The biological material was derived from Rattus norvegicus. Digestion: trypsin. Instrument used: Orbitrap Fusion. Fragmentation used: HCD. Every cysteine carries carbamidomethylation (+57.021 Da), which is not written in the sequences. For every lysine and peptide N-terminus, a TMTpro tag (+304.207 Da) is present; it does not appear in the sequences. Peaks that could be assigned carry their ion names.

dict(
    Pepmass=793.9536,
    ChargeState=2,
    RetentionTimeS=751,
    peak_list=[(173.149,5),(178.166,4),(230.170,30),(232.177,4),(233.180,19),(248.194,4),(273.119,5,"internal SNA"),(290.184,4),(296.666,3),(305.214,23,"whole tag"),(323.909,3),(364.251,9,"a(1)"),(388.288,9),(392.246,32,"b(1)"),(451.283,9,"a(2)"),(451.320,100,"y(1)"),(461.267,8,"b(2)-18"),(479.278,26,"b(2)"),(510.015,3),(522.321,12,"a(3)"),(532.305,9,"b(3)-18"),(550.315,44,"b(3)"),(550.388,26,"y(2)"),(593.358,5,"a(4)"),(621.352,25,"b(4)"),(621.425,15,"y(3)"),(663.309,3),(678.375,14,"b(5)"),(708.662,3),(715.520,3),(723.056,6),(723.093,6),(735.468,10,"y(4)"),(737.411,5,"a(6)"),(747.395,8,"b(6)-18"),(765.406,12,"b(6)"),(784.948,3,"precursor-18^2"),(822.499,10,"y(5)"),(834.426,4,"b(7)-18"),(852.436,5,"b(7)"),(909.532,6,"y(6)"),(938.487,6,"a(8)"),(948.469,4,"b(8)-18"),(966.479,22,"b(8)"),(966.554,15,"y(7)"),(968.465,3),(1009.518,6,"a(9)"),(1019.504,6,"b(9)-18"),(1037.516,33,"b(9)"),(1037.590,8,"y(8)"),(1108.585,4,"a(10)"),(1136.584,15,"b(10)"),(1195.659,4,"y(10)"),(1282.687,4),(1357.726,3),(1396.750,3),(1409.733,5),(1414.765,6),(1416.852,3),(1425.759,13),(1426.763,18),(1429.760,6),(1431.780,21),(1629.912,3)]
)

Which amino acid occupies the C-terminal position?
It is lysine (K).

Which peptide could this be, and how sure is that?
SSAAGSSNAVK, very high

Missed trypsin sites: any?
The peptide contains none.